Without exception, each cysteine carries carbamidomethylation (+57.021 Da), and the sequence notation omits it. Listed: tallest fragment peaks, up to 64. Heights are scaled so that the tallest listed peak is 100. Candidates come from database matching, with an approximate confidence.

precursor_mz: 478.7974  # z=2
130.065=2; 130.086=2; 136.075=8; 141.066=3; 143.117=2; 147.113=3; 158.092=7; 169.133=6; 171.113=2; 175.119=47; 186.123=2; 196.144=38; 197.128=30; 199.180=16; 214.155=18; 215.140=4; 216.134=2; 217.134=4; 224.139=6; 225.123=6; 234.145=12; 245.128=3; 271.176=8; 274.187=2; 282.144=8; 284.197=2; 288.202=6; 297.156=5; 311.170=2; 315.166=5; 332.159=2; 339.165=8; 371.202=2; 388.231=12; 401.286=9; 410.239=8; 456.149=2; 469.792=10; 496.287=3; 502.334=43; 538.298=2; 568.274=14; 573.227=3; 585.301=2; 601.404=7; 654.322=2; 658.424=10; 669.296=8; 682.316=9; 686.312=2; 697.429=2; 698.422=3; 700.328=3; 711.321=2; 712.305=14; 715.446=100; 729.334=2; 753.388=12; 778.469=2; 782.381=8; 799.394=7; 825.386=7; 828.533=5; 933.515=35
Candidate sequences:
1. QIGGVTILR [secure]
Modified residues: none
Calculated monoisotopic mass: 955.5815 Da
Matched intensity: 56%
Bond coverage: 8 of 8
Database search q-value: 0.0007
Source protein: ATP-dependent (S)-NAD(P)H-hydrate dehydratase (KK1_004501, A0A151STR1)
Interpreted peaks: 143.12: internal IG-CO | 158.09: y1-NH3 | 171.11: internal IG | 175.12: y1 | 197.13: internal TI-H2O | 214.16: a2 | 215.14: internal TI | 224.14: b2-H2O | 225.12: b2-NH3 | 271.18: a3 | 282.14: b3-NH3 | 288.20: y2 | 315.17: internal GGVT | 339.17: b4-NH3 | 401.29: y3 | 469.79: p-H2O^2 | 502.33: y4 | 538.30: b6-H2O | 601.40: y5 | 658.42: y6 | 697.43: y7-H2O | 698.42: y7-NH3 | 715.45: y7 | 828.53: y8

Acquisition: Species sampled: Cajanus cajan. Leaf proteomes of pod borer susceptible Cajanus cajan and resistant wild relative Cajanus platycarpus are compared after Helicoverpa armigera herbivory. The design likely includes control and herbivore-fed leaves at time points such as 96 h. The proteins underwent trypsin digestion. For these measurements the instrument was Q Exactive HF.